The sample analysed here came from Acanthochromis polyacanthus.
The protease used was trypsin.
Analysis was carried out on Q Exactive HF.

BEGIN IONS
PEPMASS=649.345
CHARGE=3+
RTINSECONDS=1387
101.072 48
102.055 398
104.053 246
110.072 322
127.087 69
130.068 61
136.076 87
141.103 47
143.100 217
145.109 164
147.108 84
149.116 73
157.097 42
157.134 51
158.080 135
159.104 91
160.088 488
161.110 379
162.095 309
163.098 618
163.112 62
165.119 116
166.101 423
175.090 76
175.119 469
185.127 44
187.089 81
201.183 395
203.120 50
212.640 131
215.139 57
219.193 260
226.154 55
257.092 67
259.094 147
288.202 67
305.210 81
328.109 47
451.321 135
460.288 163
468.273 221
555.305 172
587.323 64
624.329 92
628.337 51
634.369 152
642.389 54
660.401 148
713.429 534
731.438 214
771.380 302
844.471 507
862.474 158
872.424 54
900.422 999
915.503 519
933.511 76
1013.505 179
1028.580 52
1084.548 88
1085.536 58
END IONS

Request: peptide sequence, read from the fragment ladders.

Neutral mass 1945.013 Da (precursor m/z 649.345, 3+).

With water plus a proton (19.018) as the starting point, the y ladder from the C-terminus reads:
y1 175.119: +156.101 = R
y2 288.202: +113.083 = L/I
y4 460.288: +172.086 = a gap that could be A + T
y6 660.401: +200.113 = a gap that could be L/I + S, or T + V
y7 731.438: +71.037 = A
y8 862.474: +131.036 = M
y9 933.511: +71.037 = A
Gap from the last y ion to MH+: 1012.51 = a gap, not read here

Here is the b series, read from the N-terminus and starting from a proton (1.007):
b1 468.273: +467.266 = Y with the terminal +304.21
b2 555.305: +87.032 = S
b4 771.380: +216.075 = a gap that could be C + L/I, or D + T, or E + S
b5 900.422: +129.042 = E
b6 1013.505: +113.083 = L/I
b7 1084.548: +71.043 = A

That gives [+304.2054]-YS(216.075 Da)ELAMA(200.113 Da)(172.086 Da)LR; these steps do not settle the rest. L = Leu or Ile.

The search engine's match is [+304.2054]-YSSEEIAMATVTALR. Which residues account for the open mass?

The gap of 216.075 is SE, calculated 216.075.
The gap of 200.113 is TV, calculated 200.116.
The gap of 172.086 is TA, calculated 172.085.
Its calculated mass is 1945.013 Da, and the precursor gives 1945.013.

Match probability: 99%
Peak annotations:
m/z 102.055: Imm-E
m/z 104.053: Imm-M
m/z 136.076: Imm-Y
m/z 157.134: internal-IA-CO
m/z 175.119: y1
m/z 185.127: internal-IA
m/z 288.202: y2
m/z 305.210: cleaved tag
m/z 460.288: y4
m/z 468.273: b1
m/z 555.305: b2
m/z 624.329: b3-H2O
m/z 642.389: y6-H2O
m/z 660.401: y6
m/z 713.429: y7-H2O
m/z 731.438: y7
m/z 771.380: b4
m/z 844.471: y8-H2O
m/z 862.474: y8
m/z 872.424: a5
m/z 900.422: b5
m/z 915.503: y9-H2O
m/z 933.511: y9
m/z 1013.505: b6
m/z 1028.580: y10-H2O
m/z 1084.548: b7